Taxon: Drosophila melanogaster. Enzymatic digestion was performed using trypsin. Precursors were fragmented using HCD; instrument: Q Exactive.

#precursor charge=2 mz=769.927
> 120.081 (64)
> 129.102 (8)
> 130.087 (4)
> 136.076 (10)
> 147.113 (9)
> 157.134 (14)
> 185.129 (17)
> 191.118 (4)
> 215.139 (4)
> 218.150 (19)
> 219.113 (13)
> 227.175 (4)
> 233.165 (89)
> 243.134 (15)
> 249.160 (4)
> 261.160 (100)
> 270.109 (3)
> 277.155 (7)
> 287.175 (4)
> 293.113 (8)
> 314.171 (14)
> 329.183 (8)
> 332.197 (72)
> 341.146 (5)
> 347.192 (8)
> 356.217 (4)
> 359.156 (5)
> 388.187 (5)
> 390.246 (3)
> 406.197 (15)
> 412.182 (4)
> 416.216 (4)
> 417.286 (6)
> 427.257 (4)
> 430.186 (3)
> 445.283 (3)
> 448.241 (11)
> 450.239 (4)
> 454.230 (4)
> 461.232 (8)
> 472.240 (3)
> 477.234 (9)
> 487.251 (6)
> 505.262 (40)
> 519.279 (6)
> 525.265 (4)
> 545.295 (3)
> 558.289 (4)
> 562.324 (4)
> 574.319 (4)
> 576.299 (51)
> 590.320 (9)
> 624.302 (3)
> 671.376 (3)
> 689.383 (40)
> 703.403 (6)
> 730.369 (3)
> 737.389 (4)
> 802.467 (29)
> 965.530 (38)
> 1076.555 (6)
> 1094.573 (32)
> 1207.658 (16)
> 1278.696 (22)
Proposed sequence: LFALEYLLAGTEAK
Confidence in the match: 99%
Modifications: none; Chemical formula: C73H115N15O21; Theoretical neutral mass: 1537.8392 Da; Cleavages seen: 12 of 13; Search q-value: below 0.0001; Neutral mass: 1537.839 Da; Order taken from the database: L1-F2
Fragment matches: 147.113 [y1], 218.150 [y2], 347.192 [y3], 448.241 [y4], 505.262 [y5], 576.299 [y6], 689.383 [y7], 802.467 [y8], 965.530 [y9], 1094.573 [y10], 1207.658 [y11], 1278.696 [y12], 261.160 [b2], 332.197 [b3], 445.283 [b4], 574.319 [b5], 737.389 [b6], 129.102 [y1-18], 130.087 [y1-17], 329.183 [y3-18], 487.251 [y5-18], 558.289 [y6-18], 671.376 [y7-18], 1076.555 [y10-18], 233.165 [a2], 417.286 [a4], 157.134 [int AL-28], 185.129 [int AL], 191.118 [int FA-28], 215.139 [int LE-28], 219.113 [int FA], 227.175 [int LL], 243.134 [int LE], 249.160 [int YL-28], 277.155 [int YL], 293.113 [int EY], 314.171 [int ALE], 359.156 [int AGTE], 388.187 [int LEY-18], 406.197 [int LEY], 477.234 [int ALEY], 519.279 [int LEYL], 120.081 [imm. F], 136.076 [imm. Y]